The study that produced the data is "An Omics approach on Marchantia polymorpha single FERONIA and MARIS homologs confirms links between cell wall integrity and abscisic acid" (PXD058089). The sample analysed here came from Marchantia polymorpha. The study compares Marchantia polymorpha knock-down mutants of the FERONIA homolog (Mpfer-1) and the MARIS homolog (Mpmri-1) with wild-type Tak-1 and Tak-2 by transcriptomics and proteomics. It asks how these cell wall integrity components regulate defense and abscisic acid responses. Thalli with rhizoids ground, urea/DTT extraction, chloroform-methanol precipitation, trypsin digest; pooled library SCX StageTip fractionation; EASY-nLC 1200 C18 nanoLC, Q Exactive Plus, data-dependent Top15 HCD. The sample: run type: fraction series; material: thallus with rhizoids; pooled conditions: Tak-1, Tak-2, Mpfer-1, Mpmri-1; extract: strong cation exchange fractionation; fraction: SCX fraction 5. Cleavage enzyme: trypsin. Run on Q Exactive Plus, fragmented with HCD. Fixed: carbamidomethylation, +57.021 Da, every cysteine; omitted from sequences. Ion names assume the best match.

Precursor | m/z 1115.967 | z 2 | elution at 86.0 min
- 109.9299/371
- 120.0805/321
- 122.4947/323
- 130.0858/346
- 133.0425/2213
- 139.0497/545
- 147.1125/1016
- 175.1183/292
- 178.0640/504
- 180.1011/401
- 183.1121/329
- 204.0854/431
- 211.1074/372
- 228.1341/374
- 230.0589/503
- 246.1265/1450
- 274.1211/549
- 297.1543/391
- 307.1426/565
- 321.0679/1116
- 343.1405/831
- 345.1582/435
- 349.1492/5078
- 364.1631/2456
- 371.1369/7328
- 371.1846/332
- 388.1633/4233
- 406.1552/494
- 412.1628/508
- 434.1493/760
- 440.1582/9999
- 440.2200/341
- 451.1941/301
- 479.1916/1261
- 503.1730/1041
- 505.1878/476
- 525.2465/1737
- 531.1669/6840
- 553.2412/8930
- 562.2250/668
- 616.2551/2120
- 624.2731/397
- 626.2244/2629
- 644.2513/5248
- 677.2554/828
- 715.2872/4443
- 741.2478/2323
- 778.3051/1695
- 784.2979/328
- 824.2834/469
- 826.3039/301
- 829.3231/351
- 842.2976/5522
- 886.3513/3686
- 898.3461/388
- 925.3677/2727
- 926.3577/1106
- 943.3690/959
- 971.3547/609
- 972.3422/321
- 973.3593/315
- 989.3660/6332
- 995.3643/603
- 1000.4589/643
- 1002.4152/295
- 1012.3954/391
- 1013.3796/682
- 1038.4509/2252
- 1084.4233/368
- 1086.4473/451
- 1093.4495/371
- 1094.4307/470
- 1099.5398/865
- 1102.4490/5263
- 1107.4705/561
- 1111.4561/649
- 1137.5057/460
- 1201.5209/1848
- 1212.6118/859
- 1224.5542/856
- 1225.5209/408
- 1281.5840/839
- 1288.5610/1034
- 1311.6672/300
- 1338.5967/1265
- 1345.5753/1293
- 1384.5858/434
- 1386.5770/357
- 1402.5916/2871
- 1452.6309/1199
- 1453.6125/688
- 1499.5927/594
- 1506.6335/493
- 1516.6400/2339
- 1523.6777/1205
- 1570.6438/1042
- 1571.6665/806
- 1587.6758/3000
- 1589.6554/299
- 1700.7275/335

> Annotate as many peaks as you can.
* 147.1125 = y(1)
* 307.1426 = y(2)
* 364.1631 = y(3)
* 479.1916 = y(4)
* 626.2244 = y(5)
* 741.2478 = y(6)
* 842.2976 = y(7)
* 989.3660 = y(8)
* 1102.4490 = y(9)
* 1201.5209 = y(10)
* 1288.5610 = y(11)
* 1345.5753 = y(12)
* 1402.5916 = y(13)
* 1516.6400 = y(14)
* 1587.6758 = y(15)
* 211.1074 = b(2)
* 371.1369 = b(3)
* 531.1669 = b(4)
* 644.2513 = b(5)
* 715.2872 = b(6)
* 829.3231 = b(7)
* 886.3513 = b(8)
* 943.3690 = b(9)
* 130.0858 = y(1)-NH3
* 562.2250 = y(5)-CH4SO
* 677.2554 = y(6)-CH4SO
* 778.3051 = y(7)-CH4SO
* 824.2834 = y(7)-H2O
* 971.3547 = y(8)-H2O
* 972.3422 = y(8)-NH3
* 1038.4509 = y(9)-CH4SO
* 1338.5967 = y(13)-CH4SO
* 1384.5858 = y(13)-H2O
* 1452.6309 = y(14)-CH4SO
* 1523.6777 = y(15)-CH4SO
* 1570.6438 = y(15)-NH3
* 925.3677 = b(9)-H2O
* 1012.3954 = b(10)-H2O
* 1013.3796 = b(10)-NH3
* 1111.4561 = b(11)-H2O
* 1224.5542 = b(12)-H2O
* 1225.5209 = b(12)-NH3
* 183.1121 = a(2)
* 343.1405 = a(3)
* 503.1730 = a(4)
* 616.2551 = a(5)
* 246.1265 = internal CI-CO
* 274.1211 = internal CI
* 321.0679 = internal CC
* 345.1582 = internal CIA
* 434.1493 = internal CCI
* 505.1878 = internal CCIA
* 120.0805 = imm F
* 133.0425 = imm C(cam)

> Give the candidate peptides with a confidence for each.
[Gln->pyro-Glu]-QVCCIANGGSVLFTDM[Oxidation]DGCK [very strong]

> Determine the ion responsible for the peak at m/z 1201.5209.
That's y(10) at m/z 1201.5209, in other words the last 10 residues (VLFTDMDGCK), charge 1+.

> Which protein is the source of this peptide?
Uncharacterized protein (AXG93_2193s1040, A0A176VRI4), residues 52 to 71.

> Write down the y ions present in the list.
y1, y2, y3, y4, y5, y6, y7, y8, y9, y10, y11, y12, y13, y14 and y15.